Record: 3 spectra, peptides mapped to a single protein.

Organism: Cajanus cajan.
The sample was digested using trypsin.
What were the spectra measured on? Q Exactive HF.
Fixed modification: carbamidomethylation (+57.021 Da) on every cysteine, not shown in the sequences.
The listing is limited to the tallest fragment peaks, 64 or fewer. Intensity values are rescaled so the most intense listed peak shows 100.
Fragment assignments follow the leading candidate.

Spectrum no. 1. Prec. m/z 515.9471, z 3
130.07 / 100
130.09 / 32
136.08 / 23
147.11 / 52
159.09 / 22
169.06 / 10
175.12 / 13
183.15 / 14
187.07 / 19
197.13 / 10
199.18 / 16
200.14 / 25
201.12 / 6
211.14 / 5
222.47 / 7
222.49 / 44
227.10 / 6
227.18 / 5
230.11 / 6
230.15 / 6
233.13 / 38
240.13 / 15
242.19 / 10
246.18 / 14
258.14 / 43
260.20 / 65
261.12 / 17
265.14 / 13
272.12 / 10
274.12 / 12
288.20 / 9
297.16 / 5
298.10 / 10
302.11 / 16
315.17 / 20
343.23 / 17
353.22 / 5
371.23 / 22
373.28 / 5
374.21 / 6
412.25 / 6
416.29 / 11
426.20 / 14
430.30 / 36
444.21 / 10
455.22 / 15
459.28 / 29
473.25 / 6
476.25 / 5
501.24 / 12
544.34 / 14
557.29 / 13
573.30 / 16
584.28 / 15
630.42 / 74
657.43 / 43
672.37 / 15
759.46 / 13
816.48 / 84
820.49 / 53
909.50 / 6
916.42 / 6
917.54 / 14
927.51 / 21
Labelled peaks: 147.11 = y1, 260.20 = y2, 373.28 = y3, 430.30 = y4, 630.42 = y6, 759.46 = y7, 816.48 = y8, 200.14 = b2, 315.17 = b3, 501.24 = b4, 916.42 = b8, 130.09 = y1-NH3, 242.19 = y2-H2O, 371.23 = y7-H2O²⁺, 927.51 = y9-NH3, 297.16 = b3-H2O, 584.28 = b5-H2O, 473.25 = a4, 240.13 = internal LSG-H2O, 258.14 = internal LSG, 159.09 = immonium W
Candidate: AKDWTQGELSGILK (0.99)

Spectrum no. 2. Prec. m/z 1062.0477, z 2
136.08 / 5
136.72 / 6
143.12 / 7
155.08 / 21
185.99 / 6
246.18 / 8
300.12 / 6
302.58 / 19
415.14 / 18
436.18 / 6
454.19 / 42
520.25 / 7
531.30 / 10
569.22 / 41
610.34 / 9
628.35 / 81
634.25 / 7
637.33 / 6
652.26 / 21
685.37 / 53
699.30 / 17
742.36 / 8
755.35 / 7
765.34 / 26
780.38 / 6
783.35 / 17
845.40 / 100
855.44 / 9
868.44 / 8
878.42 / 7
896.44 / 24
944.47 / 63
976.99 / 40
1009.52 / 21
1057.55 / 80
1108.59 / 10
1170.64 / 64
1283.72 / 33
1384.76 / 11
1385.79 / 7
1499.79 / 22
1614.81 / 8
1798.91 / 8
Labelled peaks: 246.18 = y2, 531.30 = y5, 628.35 = y6, 685.37 = y7, 845.40 = y8, 944.47 = y9, 1057.55 = y10, 1170.64 = y11, 1283.72 = y12, 1384.76 = y13, 1499.79 = y14, 1614.81 = y15, 1798.91 = y17, 976.99 = y19²⁺, 143.12 = a2, 155.08 = internal PG, 300.12 = internal PSD, 415.14 = internal PSDD, 454.19 = internal PGPSD, 569.22 = internal PGPSDD
Candidate: GLPGPSDDTLILVCGPPGMVK (0.99)

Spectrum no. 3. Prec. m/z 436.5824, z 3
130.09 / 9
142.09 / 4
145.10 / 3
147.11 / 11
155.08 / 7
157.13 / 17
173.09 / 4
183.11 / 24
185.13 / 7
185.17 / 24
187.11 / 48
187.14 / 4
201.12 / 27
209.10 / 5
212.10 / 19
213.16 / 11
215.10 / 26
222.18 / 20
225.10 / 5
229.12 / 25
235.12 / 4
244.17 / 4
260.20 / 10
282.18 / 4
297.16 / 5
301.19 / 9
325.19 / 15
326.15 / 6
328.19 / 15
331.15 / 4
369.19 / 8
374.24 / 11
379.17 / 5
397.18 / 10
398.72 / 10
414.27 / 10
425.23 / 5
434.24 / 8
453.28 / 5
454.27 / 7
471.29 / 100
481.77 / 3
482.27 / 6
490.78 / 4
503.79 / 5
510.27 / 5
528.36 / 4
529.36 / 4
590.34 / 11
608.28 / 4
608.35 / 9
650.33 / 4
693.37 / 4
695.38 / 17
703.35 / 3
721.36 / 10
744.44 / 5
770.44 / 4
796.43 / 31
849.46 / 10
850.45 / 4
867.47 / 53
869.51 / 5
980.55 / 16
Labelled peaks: 147.11 = y1, 260.20 = y2, 374.24 = y3, 471.29 = y4, 608.35 = y5, 695.38 = y6, 796.43 = y7, 398.72 = y7²⁺, 867.47 = y8, 434.24 = y8²⁺, 980.55 = y9, 490.78 = y9²⁺, 229.12 = b2, 328.19 = b3, 130.09 = y1-NH3, 453.28 = y4-H2O, 454.27 = y4-NH3, 849.46 = y8-H2O, 850.45 = y8-NH3, 425.23 = y8-H2O²⁺, 481.77 = y9-H2O²⁺, 201.12 = a2, 145.10 = internal AT-CO, 155.08 = internal AT-H2O, 157.13 = internal LA-CO, 173.09 = internal AT, 185.13 = internal LA, 185.17 = internal VL-CO, 187.11 = internal DV-CO, 212.10 = internal PN, 213.16 = internal VL, 215.10 = internal DV, 225.10 = internal SH, 235.12 = internal HP, 325.19 = internal PNL, 326.15 = internal TSH, 397.18 = internal ATSH
Candidate: LDVLATSHPNLK (0.99)

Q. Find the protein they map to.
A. NADH-cytochrome b5 reductase (KK1_027039, A0A151S8K6).

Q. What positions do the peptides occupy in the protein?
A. LDVLATSHPNLK (230-241), GLPGPSDDTLILVCGPPGMVK (268-288), AKDWTQGELSGILK (295-308).

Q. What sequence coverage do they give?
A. Of 320 residues, they cover 47 (15%).